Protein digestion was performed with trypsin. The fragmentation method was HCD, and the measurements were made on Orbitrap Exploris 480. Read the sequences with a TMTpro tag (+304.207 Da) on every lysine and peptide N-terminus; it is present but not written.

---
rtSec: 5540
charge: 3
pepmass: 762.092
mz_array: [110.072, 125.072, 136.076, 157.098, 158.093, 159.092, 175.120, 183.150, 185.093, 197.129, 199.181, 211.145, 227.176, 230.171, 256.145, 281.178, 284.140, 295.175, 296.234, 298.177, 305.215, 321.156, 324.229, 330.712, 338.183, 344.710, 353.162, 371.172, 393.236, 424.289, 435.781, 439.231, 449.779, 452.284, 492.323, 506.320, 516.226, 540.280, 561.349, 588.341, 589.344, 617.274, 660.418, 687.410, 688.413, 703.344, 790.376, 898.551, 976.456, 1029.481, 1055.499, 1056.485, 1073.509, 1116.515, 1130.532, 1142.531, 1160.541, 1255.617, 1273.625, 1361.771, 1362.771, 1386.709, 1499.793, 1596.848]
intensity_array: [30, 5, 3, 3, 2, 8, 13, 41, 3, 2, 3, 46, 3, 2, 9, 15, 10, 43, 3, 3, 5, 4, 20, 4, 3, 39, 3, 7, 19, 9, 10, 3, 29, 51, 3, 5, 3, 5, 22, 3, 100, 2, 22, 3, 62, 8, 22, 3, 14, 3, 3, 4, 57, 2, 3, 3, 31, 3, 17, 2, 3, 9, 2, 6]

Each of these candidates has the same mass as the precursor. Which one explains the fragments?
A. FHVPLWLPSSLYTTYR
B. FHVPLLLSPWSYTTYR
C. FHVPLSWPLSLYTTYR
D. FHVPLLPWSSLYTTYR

Candidate B, FHVPLLLSPWSYTTYR. Matched b and y ions by option: 16 for A, 22 for B, 16 for C and 18 for D.

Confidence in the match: very strong, 99%
Annotated peaks: 110.072: immonium H; 136.076: immonium Y; 157.098: int(SP-CO); 158.093: y1-NH3; 159.092: immonium W; 175.120: y1; 183.150: int(PL-CO); 185.093: int(SP); 197.129: int(VP); 199.181: int(LL-CO); 211.145: int(PL); 227.176: int(LL); 256.145: int(PW-CO); 284.140: int(PW); 295.175: b2++; 298.177: int(LSP); 305.215: cleaved tag; 321.156: y2-NH3; 324.229: int(PLL); 338.183: y2; 344.710: b3++; 353.162: int(SPW-H2O); 371.172: int(SPW); 393.236: b4++; 424.289: a1; 439.231: y3; 449.779: b5++; 452.284: b1; 506.320: b6++; 540.280: y4; 561.349: a2; 589.344: b2; 660.418: a3; 688.413: b3; 703.344: y5; 790.376: y6; 898.551: b5; 976.456: y7; 1055.499: y8-H2O; 1056.485: y8-NH3; 1073.509: y8; 1142.531: y9-H2O; 1160.541: y9; 1255.617: y10-H2O; 1273.625: y10; 1386.709: y11; 1499.793: y12; 1596.848: y13